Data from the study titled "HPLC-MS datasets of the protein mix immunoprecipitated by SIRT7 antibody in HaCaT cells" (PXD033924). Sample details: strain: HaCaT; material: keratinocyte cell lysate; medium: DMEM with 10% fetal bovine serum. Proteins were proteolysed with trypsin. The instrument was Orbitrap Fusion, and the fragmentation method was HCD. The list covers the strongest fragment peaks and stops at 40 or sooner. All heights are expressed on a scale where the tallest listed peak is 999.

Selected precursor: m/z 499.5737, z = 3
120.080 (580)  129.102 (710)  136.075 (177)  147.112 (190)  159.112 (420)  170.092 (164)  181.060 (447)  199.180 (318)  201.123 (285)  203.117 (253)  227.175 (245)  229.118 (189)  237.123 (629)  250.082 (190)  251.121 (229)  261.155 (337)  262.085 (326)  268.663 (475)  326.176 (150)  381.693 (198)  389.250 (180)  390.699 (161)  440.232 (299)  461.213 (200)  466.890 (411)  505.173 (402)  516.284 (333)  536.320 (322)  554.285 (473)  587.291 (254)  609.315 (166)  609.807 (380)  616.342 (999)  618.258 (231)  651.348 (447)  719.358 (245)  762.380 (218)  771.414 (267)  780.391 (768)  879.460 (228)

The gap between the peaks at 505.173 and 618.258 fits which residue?
Measured gap 113.085 versus residue mass 113.084: a match to leucine or isoleucine (L/I).

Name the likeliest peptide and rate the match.
NM(ox)QDLVEDFKNK (0.99)

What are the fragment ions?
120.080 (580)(imm. F)  129.102 (710)(y1-H2O)  136.075 (177)(n/a)  147.112 (190)(y1)  159.112 (420)(n/a)  170.092 (164)(n/a)  181.060 (447)(n/a)  199.180 (318)(n/a)  201.123 (285)(internal DL-CO)  203.117 (253)(n/a)  227.175 (245)(n/a)  229.118 (189)(internal DL)  237.123 (629)(n/a)  250.082 (190)(n/a)  251.121 (229)(n/a)  261.155 (337)(y2)  262.085 (326)(b2)  268.663 (475)(y4^2)  326.176 (150)(y5^2)  381.693 (198)(y6-H2O^2)  389.250 (180)(y3)  390.699 (161)(y6^2)  440.232 (299)(y7^2)  461.213 (200)(n/a)  466.890 (411)(n/a)  505.173 (402)(b4)  516.284 (333)(n/a)  536.320 (322)(y4)  554.285 (473)(y9^2)  587.291 (254)(n/a)  609.315 (166)(y10-H2O^2)  609.807 (380)(y10-NH3^2)  616.342 (999)(n/a)  618.258 (231)(b5)  651.348 (447)(y5)  719.358 (245)(n/a)  762.380 (218)(y6-H2O)  771.414 (267)(n/a)  780.391 (768)(y6)  879.460 (228)(y7)

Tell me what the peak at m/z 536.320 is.
Ion y4 is the peak at m/z 536.320: the last 4 residues (FKNK), charge 1+.